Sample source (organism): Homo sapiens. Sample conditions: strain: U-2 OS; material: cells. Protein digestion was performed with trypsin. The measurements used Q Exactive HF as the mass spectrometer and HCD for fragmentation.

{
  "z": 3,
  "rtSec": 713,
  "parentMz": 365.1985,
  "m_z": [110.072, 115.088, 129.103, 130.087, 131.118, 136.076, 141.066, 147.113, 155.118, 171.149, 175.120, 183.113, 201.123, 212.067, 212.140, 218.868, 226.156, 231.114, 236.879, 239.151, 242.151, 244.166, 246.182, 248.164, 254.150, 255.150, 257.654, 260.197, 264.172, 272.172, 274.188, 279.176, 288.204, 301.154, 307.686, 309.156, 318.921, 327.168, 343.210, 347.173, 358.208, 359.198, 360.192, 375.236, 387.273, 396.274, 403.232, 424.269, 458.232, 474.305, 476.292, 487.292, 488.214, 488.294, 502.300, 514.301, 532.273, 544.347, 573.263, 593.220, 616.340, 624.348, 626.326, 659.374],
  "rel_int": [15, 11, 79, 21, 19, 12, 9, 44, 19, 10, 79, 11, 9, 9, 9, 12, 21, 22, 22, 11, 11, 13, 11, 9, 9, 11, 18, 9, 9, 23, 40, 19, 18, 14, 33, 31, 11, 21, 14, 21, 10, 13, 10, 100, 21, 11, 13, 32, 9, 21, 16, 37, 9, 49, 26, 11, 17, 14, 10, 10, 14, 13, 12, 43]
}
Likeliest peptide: VRPAPDDAPR
Probability: 0.99
Other candidates: none close
Chemical formula: C46H76N16O15
Precursor mass error: +5.5 ppm
Intensity explained: 16%
Taxon: Homo sapiens
Residues whose order the peaks leave open: V1-A4
Marked peaks:
175.120 y1
239.151 b2-17
255.150 y2-17
272.172 y2
343.210 y3
359.198 p-18^3
396.274 a4
424.269 b4
458.232 y4
573.263 y5